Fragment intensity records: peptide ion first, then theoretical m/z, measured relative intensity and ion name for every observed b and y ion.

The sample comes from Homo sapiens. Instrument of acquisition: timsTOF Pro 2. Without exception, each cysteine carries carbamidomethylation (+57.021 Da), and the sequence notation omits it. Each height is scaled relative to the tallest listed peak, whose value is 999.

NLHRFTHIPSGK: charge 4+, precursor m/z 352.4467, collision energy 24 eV
906.469 / 168 b7,
769.410 / 135 b6,
638.362 / 342 y6,
590.323 / 322 y10++,
521.294 / 62 b4,
510.280 / 200 b8++,
501.303 / 138 y5,
453.738 / 532 b7++,
388.219 / 999 y4,
385.209 / 355 b6++,
370.208 / 279 y7++,
291.166 / 339 y3

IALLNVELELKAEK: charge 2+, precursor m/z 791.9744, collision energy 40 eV
1398.820 / 125 y12,
1307.793 / 555 b12,
1285.736 / 345 y11,
1172.652 / 282 y10,
1058.609 / 398 y9,
995.577 / 199 b9,
959.541 / 555 y8,
830.498 / 999 y7,
753.451 / 413 b7,
717.414 / 392 y6,
624.408 / 476 b6,
588.372 / 486 y5,
525.340 / 99 b5,
475.287 / 356 y4,
347.193 / 377 y3,
298.213 / 748 b3

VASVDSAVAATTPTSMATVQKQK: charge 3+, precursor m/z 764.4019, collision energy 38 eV
1491.784 / 298 y14,
1420.746 / 370 y13,
1319.699 / 146 y12,
1218.651 / 562 y11,
1096.565 / 800 y22++,
1073.547 / 562 b12,
1061.046 / 734 y21++,
1017.530 / 800 y20++,
967.996 / 999 y19++,
933.519 / 562 y8,
910.483 / 794 y18++,
871.452 / 556 b10,
866.967 / 780 y17++,
831.448 / 199 y16++,
802.478 / 232 y7,
800.415 / 490 b9,
781.914 / 681 y15++,
746.395 / 695 y14++,
729.378 / 847 b8,
660.353 / 688 y12++,
630.393 / 681 y5,
630.309 / 457 b7,
609.829 / 761 y11++,
559.272 / 410 b6,
531.325 / 291 y4,
472.240 / 873 b5

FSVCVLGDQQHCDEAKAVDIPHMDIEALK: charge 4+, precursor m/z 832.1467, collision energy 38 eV
1380.719 / 238 y12,
1310.610 / 183 y23++,
1166.624 / 524 y10,
1096.527 / 487 y19++,
1053.540 / 341 y9,
1006.466 / 779 b9,
956.487 / 512 y8,
890.469 / 280 y16++,
819.428 / 816 y7,
790.429 / 749 y14++,
706.359 / 396 b6,
688.388 / 591 y6,
593.275 / 542 b5,
583.816 / 183 y10++,
494.207 / 73 b4,
334.176 / 426 b3,
331.234 / 957 y3,
235.108 / 999 b2

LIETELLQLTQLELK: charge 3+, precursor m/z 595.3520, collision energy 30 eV
1154.667 / 130 b10,
1085.656 / 320 y9,
972.572 / 217 y8,
940.535 / 362 b8,
844.514 / 351 y7,
812.476 / 282 b7,
731.430 / 999 y6,
699.392 / 374 b6,
630.382 / 240 y5,
586.308 / 99 b5,
502.324 / 423 y4,
486.790 / 439 y8++,
457.266 / 259 b4,
389.239 / 595 y3,
356.218 / 210 b3

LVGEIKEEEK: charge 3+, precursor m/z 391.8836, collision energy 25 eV
961.484 / 479 y8,
904.462 / 310 y7,
775.420 / 46 y6,
662.336 / 329 y5,
534.241 / 707 y4,
530.780 / 698 y9++,
481.245 / 999 y8++,
452.735 / 479 y7++,
405.198 / 598 y3,
388.213 / 579 y6++,
276.155 / 283 y2

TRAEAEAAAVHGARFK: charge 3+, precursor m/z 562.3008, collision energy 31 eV
970.495 / 845 b10,
956.542 / 420 y9,
871.427 / 163 b9,
800.390 / 262 b8,
729.353 / 393 b7,
715.400 / 411 y6,
658.315 / 457 b6,
578.341 / 755 y5,
529.273 / 307 b5,
443.256 / 999 y8++,
436.217 / 552 b9++,
400.698 / 628 b8++,
365.180 / 601 b7++,
358.204 / 782 y6++

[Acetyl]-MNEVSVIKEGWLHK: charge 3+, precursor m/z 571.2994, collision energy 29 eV
1196.679 / 340 y10,
1109.647 / 256 y9,
1010.578 / 416 y8,
897.494 / 999 y7,
769.920 / 946 y13++,
769.399 / 296 y6,
712.898 / 663 y12++,
648.377 / 615 y11++,
640.357 / 605 y5,
603.244 / 451 b5,
598.843 / 699 y10++,
565.282 / 447 b10++,
555.327 / 521 y9++,
516.212 / 371 b4,
505.793 / 464 y8++,
472.250 / 274 b8++,
449.251 / 464 y7++,
417.144 / 389 b3,
288.101 / 385 b2,
284.172 / 455 y2